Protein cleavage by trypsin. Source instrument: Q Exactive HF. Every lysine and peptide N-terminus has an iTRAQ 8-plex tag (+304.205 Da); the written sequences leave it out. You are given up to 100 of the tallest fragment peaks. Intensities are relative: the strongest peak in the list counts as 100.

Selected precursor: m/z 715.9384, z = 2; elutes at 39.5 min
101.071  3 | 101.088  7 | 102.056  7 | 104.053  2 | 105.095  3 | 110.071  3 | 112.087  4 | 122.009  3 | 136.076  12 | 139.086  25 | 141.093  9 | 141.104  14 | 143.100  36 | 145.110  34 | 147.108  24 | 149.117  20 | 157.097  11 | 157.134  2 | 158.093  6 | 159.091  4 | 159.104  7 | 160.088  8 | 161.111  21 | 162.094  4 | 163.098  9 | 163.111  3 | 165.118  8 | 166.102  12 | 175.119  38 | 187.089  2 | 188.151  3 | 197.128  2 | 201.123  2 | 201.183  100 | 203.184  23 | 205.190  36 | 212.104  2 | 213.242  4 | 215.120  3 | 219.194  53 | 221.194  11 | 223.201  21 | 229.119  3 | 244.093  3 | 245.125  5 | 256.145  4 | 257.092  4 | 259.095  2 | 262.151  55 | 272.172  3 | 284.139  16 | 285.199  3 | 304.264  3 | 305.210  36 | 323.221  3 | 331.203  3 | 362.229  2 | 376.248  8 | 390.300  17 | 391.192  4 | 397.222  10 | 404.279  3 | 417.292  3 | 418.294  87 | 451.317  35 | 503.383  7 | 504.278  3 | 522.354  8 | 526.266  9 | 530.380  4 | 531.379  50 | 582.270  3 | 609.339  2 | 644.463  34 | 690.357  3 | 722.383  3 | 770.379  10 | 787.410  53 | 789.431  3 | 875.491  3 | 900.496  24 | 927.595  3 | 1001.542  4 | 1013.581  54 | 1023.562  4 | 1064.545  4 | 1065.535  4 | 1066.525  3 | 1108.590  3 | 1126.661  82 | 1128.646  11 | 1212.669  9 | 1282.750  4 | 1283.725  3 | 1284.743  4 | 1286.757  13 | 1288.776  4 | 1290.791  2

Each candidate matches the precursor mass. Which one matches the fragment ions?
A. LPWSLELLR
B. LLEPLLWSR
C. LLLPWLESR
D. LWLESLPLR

C, which is LLLPWLESR.

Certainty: 99%
Ions assigned: 102.056 imm. E, 112.087 imm. R-NH3, 158.093 y1-NH3, 159.091 imm. W, 175.119 y1, 245.125 y2-NH3, 262.151 y2, 305.210 whole tag, 390.300 a1, 391.192 y3, 397.222 LPW internal, 418.294 b1, 503.383 a2, 504.278 y4, 526.266 PWLE internal, 531.379 b2, 644.463 b3, 690.357 y5, 770.379 y6-NH3, 787.410 y6, 900.496 y7, 927.595 b5, 1013.581 y8